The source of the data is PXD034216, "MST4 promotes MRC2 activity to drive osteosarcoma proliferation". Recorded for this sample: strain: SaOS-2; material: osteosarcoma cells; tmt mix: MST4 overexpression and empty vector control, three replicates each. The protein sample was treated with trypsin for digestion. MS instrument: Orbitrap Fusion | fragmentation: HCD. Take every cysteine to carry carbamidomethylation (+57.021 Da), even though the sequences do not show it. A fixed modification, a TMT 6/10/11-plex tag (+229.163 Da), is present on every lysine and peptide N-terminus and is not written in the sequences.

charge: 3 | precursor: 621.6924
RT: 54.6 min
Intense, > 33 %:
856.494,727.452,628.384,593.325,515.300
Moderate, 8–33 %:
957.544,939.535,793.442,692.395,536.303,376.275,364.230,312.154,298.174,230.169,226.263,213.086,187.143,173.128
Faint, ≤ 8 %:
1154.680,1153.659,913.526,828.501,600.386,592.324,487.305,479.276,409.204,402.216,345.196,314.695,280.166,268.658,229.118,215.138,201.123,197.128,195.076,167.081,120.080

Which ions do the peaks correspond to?
m/z 173.128: int. TV-CO
m/z 187.143: int. TL-CO
m/z 197.128: int. TL-H2O
m/z 201.123: int. TV
m/z 215.138: int. TL
m/z 229.118: int. VE
m/z 230.169: tag ion
m/z 268.658: y2++
m/z 345.196: b1+
m/z 376.275: y1+
m/z 402.216: b2+
m/z 487.305: a3+
m/z 515.300: b3+
m/z 536.303: y2+
m/z 593.325: y3+
m/z 600.386: a4+
m/z 628.384: b4+
m/z 692.395: y4+
m/z 727.452: b5+
m/z 793.442: y5+
m/z 828.501: a6+
m/z 856.494: b6+
m/z 939.535: b7-H2O+
m/z 957.544: b7+
m/z 1153.659: b9-H2O+

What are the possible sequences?
1. DGLIVETLTVGCK [very high]

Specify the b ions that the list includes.
b1, b2, b3, b4, b5, b6 and b7.

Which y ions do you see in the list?
y1, y2, y3, y4 and y5.

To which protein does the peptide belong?
Zinc finger MYND domain-containing protein 11 (ZMYND11, Q15326), residues 62 to 74.

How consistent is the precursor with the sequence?
Against the calculated m/z of 621.6936, the error is -1.9 ppm.